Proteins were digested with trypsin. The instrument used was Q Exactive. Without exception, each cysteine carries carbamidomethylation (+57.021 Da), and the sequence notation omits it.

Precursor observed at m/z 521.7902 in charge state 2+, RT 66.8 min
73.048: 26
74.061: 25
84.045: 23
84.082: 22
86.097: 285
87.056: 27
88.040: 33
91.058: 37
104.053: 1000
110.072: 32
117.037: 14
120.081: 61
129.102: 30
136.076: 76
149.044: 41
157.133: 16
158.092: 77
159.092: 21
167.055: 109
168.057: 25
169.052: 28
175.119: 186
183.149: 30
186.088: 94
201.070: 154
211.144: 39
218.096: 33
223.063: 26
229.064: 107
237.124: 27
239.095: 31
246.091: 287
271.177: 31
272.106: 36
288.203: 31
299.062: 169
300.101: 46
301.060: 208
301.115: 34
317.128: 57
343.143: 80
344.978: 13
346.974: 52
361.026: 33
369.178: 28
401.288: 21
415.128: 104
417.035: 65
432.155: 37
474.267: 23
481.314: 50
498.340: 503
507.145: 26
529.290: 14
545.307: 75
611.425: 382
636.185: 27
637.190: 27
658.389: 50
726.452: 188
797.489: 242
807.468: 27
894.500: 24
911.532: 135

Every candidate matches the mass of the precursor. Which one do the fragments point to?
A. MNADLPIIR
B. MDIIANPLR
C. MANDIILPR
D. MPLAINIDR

Selected: A, MNADLPIIR. Tally of matched b and y ions: 11 for A, 3 for B, 7 for C and 2 for D.

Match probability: 99%
What each peak is: 175.119 is y1 | 288.203 is y2 | 401.288 is y3 | 498.340 is y4 | 611.425 is y5 | 726.452 is y6 | 797.489 is y7 | 911.532 is y8 | 246.091 is b2 | 317.128 is b3 | 432.155 is b4 | 158.092 is y1-17 | 271.177 is y2-17 | 481.314 is y4-17 | 894.500 is y8-17 | 229.064 is b2-17 | 300.101 is b3-17 | 415.128 is b4-17 | 218.096 is a2 | 183.149 is internal LP-28 | 186.088 is internal NA | 211.144 is internal LP | 301.115 is internal NAD | 86.097 is L/I immonium | 87.056 is N immonium | 88.040 is D immonium | 104.053 is M immonium